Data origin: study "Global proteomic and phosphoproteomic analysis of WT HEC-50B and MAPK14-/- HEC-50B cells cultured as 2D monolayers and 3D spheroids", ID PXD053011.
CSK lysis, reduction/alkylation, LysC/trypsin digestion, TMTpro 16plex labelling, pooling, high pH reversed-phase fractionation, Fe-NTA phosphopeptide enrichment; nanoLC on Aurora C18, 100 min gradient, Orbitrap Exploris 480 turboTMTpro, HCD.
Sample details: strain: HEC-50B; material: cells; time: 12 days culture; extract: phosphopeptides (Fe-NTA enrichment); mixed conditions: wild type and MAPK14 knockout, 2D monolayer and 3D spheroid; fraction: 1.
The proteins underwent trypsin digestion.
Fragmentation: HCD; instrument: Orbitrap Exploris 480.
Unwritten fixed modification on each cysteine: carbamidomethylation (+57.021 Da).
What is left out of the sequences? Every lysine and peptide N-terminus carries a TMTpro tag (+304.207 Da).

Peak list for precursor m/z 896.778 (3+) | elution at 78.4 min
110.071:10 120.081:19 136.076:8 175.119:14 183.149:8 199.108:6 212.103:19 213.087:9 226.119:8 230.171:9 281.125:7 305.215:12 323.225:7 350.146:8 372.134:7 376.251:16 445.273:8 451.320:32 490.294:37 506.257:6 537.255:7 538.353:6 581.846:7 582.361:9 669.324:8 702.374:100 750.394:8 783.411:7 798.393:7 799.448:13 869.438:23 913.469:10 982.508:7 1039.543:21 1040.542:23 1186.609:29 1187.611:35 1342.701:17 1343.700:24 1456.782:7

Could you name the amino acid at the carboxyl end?
R, arginine.

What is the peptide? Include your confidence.
ANPDPNCCLGVFGLSLYTTER
Chance of being right: 0.99
Other contenders: none in contention

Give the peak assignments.
120.081,imm. F
136.076,imm. Y
175.119,y1
212.103,int(NP)
213.087,int(PD)
305.215,tag ion
372.134,int(PNC)
376.251,b1
490.294,b2
506.257,y4
669.324,y5
702.374,b4
869.438,y7
913.469,b6
1039.543,y9
1040.542,y9 isotope
1186.609,y10
1187.611,y10 isotope
1342.701,y12
1343.700,y12 isotope

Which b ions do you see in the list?
b1, b2, b4 and b6.